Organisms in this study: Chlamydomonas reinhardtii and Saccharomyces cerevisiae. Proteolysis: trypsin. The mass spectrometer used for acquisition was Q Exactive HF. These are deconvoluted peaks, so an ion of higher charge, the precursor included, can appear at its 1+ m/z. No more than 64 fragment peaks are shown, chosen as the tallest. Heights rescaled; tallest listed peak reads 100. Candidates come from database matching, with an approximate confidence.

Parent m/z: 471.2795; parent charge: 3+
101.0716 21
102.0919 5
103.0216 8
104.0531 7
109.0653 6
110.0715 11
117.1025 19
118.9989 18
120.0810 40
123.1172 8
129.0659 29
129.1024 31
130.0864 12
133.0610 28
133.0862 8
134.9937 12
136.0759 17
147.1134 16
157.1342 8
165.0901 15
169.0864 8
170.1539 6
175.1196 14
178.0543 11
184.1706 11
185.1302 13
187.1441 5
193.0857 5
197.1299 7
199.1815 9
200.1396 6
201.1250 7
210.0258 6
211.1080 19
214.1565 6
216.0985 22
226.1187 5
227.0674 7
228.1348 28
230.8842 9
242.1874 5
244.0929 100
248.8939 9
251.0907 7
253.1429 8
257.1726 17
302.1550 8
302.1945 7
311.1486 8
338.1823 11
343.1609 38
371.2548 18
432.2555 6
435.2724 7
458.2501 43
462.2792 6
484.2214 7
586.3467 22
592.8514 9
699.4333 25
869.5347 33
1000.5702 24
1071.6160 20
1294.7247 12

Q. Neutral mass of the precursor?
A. The value is 1410.817 Da, the product of (m/z − 1.00728) and 3.

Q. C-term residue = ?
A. Arginine (R).

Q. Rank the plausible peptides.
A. VQLAMGLLKPWR
Reliability: 0.99

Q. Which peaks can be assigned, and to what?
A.
101.07  imm Q
104.05  imm M
175.12  y1
200.14  a2
211.11  b2-NH3
228.13  b2
302.16  int(MGL)
435.27  y7^2+
458.25  y3
586.35  y4
592.85  y10^2+
699.43  y5
869.53  y7
1000.57  y8
1071.62  y9

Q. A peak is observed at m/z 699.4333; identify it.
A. The peak at m/z 699.4333 comes from y5, that is, the last 5 residues (LKPWR), charge 1+.

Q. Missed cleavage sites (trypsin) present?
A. No site was missed.